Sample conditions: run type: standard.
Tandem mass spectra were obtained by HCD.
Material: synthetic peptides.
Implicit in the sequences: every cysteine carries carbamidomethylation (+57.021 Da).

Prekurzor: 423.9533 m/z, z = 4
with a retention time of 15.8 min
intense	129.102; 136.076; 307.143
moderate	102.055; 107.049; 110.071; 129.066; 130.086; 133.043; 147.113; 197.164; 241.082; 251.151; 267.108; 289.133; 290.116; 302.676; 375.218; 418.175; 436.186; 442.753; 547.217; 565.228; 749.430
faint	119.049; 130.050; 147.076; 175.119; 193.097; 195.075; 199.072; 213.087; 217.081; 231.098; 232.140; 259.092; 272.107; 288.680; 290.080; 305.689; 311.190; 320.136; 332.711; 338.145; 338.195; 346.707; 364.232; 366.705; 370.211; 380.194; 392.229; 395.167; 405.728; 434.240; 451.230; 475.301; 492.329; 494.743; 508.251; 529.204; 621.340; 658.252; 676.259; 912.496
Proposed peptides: {"KIIHEAGYSEEECK": "very strong, 99%"}
Molecular formula: C72H113N19O26S
Monoisotopic mass: 1691.7825 Da
Precursor error: +0.9 ppm
Neutral mass: 1691.784 Da
Assignments: 147.11 (y1), 307.14 (y2), 436.19 (y3), 565.23 (y4), 492.33 (b4), 311.19 (b5++), 346.71 (b6++), 749.43 (b7), 375.22 (b7++), 912.50 (b8), 129.10 (y1-H2O), 130.09 (y1-NH3), 289.13 (y2-H2O), 290.12 (y2-NH3), 418.18 (y3-H2O), 547.22 (y4-H2O), 676.26 (y5-H2O), 475.30 (b4-NH3), 302.68 (b5-NH3++), 338.20 (b6-NH3++), 366.71 (b7-NH3++), 129.07 (internal AG), 199.07 (internal SE-H2O), 217.08 (internal SE), 231.10 (internal EE-CO), 241.08 (internal EE-H2O), 251.15 (internal IH), 259.09 (internal EE), 267.11 (internal HE), 290.08 (internal EC), 320.14 (internal HEA-H2O), 338.15 (internal HEA), 364.23 (internal IIH), 380.19 (internal IHE), 395.17 (internal HEAG), 451.23 (internal IHEA), 102.06 (Imm-E), 110.07 (Imm-H), 133.04 (Imm-C(cam)), 136.08 (Imm-Y)